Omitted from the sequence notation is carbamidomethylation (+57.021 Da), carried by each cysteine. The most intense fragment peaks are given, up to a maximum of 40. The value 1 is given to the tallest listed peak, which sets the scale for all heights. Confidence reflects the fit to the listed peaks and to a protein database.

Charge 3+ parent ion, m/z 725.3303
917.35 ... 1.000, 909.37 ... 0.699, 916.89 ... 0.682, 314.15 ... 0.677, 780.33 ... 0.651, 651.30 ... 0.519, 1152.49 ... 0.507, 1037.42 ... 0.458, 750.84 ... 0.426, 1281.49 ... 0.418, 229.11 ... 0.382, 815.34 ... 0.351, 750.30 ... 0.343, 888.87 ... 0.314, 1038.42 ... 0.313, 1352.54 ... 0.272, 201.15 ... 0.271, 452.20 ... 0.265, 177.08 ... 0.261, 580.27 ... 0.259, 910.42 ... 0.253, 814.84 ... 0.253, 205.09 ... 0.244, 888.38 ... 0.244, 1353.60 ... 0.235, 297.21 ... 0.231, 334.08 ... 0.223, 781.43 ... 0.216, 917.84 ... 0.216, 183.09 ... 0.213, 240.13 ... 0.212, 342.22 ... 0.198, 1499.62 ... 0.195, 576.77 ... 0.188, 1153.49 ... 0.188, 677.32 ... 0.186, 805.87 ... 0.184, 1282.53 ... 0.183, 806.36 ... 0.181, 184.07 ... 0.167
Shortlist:
  GGGGLGFEFAEDKEEAQYNR [99%]
PTMs: none
Monoisotopic mass: 2172.9712 Da
Mass error: -1.0 ppm
Explained intensity: 72%
Bond coverage: 14 of 19
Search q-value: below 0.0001
Taxon: Trichodesmium erythraeum
Order taken from the database: Y18-R20
Explained peaks:
a4	201.15
b4	229.11
a5	314.15
b5	342.22
y3	452.20
y9++	576.77
y4	580.27
y5	651.30
y12++	750.30
y6	780.33
y6 isotope	781.43
y13-H2O++	805.87
y13++	815.34
y14++	888.87
y7	909.37
y7 isotope	910.42
y15++	917.35
y8	1037.42
y8 isotope	1038.42
y9	1152.49
y9 isotope	1153.49
y10	1281.49
y10 isotope	1282.53
y11	1352.54
y11 isotope	1353.60
y12	1499.62

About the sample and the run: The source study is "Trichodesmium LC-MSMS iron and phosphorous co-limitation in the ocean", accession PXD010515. Taxon: Trichodesmium erythraeum IMS101. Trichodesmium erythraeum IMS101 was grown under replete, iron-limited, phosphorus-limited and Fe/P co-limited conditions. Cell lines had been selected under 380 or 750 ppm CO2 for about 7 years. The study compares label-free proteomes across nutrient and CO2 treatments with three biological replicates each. The sample: strain: IMS101. Proteins were proteolysed with trypsin. Which instrument? Orbitrap Fusion. Fragment tolerance: 0.5 m/z.